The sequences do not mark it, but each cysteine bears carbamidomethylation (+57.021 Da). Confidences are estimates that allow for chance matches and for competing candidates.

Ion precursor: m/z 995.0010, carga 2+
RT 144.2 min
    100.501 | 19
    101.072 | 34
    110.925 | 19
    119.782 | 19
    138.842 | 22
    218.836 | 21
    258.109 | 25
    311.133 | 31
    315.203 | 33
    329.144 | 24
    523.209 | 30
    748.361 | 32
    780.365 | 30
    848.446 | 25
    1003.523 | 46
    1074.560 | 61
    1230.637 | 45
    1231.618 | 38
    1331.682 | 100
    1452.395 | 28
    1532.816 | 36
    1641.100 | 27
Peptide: EAQETVTGVAGVVNEATWK
Posterior probability: 90%
Could also be: none
PTMs: none
Molecular formula: C86H137N23O31
Theoretical neutral mass: 1987.9851 Da
Precursor mass error: +1.2 ppm
Share of listed intensity explained: 53%
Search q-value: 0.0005
From protein: Thioredoxin domain-containing protein (LOC112277313, A0A7I4FI41)
Organism: Physcomitrium patens
Precursor neutral mass: 1987.987 Da
Termini: one end was not made by the enzyme
Peaks accounted for:
y6: 748.361
y9: 1003.523
y10: 1074.560
y12: 1230.637
y13: 1331.682
b3: 329.144
b3-H2O: 311.133
int. QE: 258.109
Q immonium: 101.072

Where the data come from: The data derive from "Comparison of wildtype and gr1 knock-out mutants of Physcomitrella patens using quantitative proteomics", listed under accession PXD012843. Species of origin: Physcomitrium patens. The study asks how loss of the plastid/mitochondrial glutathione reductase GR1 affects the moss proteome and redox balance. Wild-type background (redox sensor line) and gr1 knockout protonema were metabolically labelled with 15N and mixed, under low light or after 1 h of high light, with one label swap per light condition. 15N metabolic labelling of protonema, mill homogenisation, SDS extraction, FASP tryptic digestion; nanoLC C18 50 cm gradient on Q Exactive Plus, positive mode, top-12 HCD data-dependent acquisition. The sample: material: protonema; treatment: high light; time: 1 h; mixed genotypes: wild type background (plastid roGFP2 sensor line) and gr1 knockout. Digestion was done with trypsin. Fragmentation = HCD.